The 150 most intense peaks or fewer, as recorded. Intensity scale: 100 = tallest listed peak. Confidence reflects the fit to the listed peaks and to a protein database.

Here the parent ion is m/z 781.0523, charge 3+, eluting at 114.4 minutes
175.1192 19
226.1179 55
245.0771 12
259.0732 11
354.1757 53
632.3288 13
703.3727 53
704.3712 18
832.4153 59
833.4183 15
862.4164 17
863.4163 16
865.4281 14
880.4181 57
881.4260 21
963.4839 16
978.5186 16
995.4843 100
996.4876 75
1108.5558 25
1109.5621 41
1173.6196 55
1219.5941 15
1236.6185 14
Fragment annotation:
* 175.12 = y1
* 632.33 = y5
* 703.37 = y6
* 832.42 = y7
* 995.48 = y8
* 1108.56 = y9
* 1236.62 = y10
* 880.42 = b9
* 1219.59 = y10-NH3
* 862.42 = b9-H2O
* 226.12 = int(PQ)
* 354.18 = int(PQQ)
* 704.37 = y6 13C
* 833.42 = y7 13C
* 863.42 = b9-H2O 13C
* 881.43 = b9 13C
* 996.49 = y8 13C
Call: FPATFGSATPQQLYEAENTIR (0.90)
Mods: none
Chemical formula: C105H157N27O34
Mass error: -1.5 ppm
Backbone bonds with an ion: 8 of 20
Protein: Carboxypeptidase (CHLRE_17g734900v5, A0A2K3CRC1)
Location: 376-396
Organism: Chlamydomonas reinhardtii
Precursor neutral mass: 2340.135 Da
Stretches of unproven order: F1-T9, P10-Q11, E17-I20

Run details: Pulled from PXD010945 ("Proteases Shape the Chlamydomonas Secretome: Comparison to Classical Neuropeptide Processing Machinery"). In terms of species, the sample is from Chlamydomonas reinhardtii. The proteins were cleaved with trypsin. Measured on Orbitrap Fusion.